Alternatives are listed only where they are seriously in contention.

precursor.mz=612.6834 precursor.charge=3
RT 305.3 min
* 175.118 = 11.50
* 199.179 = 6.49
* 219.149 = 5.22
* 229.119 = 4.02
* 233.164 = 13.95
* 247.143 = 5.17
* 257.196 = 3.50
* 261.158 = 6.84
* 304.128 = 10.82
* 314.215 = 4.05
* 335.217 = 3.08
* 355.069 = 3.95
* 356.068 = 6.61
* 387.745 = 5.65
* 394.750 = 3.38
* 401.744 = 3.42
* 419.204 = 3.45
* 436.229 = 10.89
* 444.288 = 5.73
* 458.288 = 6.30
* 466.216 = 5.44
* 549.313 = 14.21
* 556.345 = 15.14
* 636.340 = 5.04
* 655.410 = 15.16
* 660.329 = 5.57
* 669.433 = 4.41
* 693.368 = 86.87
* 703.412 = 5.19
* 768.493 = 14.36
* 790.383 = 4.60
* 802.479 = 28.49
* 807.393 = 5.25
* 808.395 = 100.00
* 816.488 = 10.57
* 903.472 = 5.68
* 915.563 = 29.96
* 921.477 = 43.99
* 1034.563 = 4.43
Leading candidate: KKADIVFLLDGSINFR
ID confidence: very strong
Elemental formula: C85H138N22O23
Explained intensity: 81%
Bond coverage: 11 of 15
From protein: Collagen alpha-3(VI) chain (COL6A3, P12111)
Position in protein: 1636-1651
Observed mass: 1835.028 Da
Order not shown by the fragments: A3-I5, N14-F15
Assignments: 175.118 -> y1, 219.149 -> int VF-CO, 229.119 -> int DI, 233.164 -> int FL-CO, 247.143 -> int VF, 257.196 -> b2, 261.158 -> int FL, 401.744 -> b7^2, 419.204 -> y3-NH3, 436.229 -> y3, 458.288 -> b8^2, 549.313 -> y4, 556.345 -> b5, 636.340 -> y5, 655.410 -> b6, 693.368 -> y6, 790.383 -> y7-H2O, 802.479 -> b7, 808.395 -> y7, 903.472 -> y8-H2O, 915.563 -> b8, 921.477 -> y8, 1034.563 -> y9

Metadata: Organism: Homo sapiens. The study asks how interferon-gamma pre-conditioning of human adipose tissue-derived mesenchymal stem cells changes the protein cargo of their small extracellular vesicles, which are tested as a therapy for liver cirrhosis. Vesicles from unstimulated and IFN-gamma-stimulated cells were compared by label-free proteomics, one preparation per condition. Recorded for this sample: strain: adipose tissue-derived mesenchymal stem cells (passage 4); material: small extracellular vesicles from culture supernatant; treatment: interferon gamma pre-conditioning; medium: serum-free advanced DMEM with GlutaMAX; time: 48 h conditioning; extract: ultracentrifugation-enriched small extracellular vesicles, tryptic digest. Digestion: trypsin. The mass spectrometer was Q Exactive HF.